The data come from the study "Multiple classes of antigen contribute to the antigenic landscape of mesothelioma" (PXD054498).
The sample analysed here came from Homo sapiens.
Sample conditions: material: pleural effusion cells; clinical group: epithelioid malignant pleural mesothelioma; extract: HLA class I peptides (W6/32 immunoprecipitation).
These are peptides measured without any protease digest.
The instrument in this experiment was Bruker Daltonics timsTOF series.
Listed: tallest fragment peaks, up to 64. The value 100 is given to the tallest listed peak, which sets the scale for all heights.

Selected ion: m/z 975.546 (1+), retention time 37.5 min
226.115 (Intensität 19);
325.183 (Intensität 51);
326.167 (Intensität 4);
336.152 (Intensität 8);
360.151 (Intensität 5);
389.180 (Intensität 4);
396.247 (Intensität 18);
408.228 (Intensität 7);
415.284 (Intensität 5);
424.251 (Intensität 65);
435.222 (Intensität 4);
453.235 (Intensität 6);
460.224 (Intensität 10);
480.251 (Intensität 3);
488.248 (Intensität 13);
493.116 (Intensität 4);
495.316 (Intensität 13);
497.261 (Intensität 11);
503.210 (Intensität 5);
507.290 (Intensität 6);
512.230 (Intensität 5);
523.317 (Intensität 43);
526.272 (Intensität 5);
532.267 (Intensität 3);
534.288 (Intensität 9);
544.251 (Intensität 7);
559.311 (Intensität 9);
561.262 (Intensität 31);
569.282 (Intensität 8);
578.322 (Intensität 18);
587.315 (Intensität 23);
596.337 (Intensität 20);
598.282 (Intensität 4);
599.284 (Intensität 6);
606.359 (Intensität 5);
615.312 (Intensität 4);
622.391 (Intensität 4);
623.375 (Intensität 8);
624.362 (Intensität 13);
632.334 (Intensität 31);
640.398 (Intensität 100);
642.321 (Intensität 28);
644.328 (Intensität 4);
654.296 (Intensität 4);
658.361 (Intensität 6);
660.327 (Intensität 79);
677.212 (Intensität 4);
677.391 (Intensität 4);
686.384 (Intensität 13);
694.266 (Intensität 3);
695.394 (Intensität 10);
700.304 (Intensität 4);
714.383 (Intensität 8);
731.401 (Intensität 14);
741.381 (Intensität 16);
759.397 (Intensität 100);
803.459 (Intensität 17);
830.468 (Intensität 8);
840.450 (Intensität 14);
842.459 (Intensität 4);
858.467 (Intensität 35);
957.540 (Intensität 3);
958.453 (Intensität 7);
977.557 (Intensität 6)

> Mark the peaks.
640.398 is y(6), 759.397 is b(7), 660.327 is b(6), 424.251 is internal PQVV, 325.183 is internal PQV, 523.317 is internal PQVVV, 858.467 is b(8), 632.334 is a(6), 561.262 is b(5), 642.321 is b(6)-H2O, 226.115 is internal PQ, 803.459 is y(7), 741.381 is b(7)-H2O, 731.401 is a(7), 840.450 is b(8)-H2O, 488.248 is internal YPQV, 830.468 is a(8), 623.375 is y(6)-NH3, 336.152 is b(3), 415.284 is y(4), 389.180 is internal YPQ, 957.540 is precursor-H2O

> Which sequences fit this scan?
TAYPQVVVV 99%

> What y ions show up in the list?
y4, y6 and y7.

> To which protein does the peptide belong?
Beta-citrylglutamate synthase B (RIMKLB, Q9ULI2), residues 68 to 76.

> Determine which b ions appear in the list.
b3, b5, b6, b7 and b8.

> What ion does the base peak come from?
Identity of m/z 640.398: y(6) - the last 6 residues (PQVVVV), charge 1+.